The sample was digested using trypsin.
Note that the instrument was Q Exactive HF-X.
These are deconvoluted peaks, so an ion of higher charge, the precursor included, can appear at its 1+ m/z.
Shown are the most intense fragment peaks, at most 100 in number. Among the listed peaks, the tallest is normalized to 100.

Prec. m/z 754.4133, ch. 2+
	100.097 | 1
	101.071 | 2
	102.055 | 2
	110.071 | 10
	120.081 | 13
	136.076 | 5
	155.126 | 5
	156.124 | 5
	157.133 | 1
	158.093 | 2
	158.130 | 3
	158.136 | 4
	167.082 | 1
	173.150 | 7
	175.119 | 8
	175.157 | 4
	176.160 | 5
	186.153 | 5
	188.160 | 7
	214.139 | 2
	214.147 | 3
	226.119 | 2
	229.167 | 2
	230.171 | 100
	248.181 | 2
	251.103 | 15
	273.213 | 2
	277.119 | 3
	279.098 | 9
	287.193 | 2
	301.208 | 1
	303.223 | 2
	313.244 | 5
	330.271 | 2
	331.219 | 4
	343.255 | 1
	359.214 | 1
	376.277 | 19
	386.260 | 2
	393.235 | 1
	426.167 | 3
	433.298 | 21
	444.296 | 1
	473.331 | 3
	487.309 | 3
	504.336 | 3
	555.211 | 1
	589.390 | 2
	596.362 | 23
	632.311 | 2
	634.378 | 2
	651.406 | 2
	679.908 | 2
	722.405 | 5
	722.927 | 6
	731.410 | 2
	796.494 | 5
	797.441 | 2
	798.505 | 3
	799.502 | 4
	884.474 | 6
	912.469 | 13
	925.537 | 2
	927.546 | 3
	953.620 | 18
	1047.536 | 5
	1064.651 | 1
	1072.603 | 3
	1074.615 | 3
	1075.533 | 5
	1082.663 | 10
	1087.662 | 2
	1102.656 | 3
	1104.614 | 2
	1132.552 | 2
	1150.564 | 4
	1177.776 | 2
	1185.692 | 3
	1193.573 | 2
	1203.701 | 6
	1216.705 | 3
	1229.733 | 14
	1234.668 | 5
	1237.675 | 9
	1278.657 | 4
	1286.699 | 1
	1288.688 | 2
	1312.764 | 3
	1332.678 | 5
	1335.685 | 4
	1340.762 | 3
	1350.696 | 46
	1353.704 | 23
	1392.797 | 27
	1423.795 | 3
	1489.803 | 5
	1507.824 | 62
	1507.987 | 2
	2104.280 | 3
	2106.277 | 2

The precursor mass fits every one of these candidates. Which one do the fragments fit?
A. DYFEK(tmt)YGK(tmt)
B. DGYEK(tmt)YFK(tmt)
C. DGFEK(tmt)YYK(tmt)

(A)

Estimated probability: 0.99
Peak annotations: {"102.055": "imm(E)", "120.081": "imm(F)", "136.076": "imm(Y)", "230.171": "tag ion", "251.103": "a2", "279.098": "b2", "376.277": "y1", "426.167": "b3", "433.298": "y2", "555.211": "b4", "596.362": "y3", "634.378": "int(FEK(tmt))", "797.441": "int(YFEK(tmt))", "884.474": "a5", "912.469": "b5", "953.620": "y4", "1047.536": "a6", "1064.651": "y5-H2O", "1075.533": "b6", "1082.663": "y5", "1132.552": "b7", "1229.733": "y6", "1392.797": "y7", "1507.824": "p"}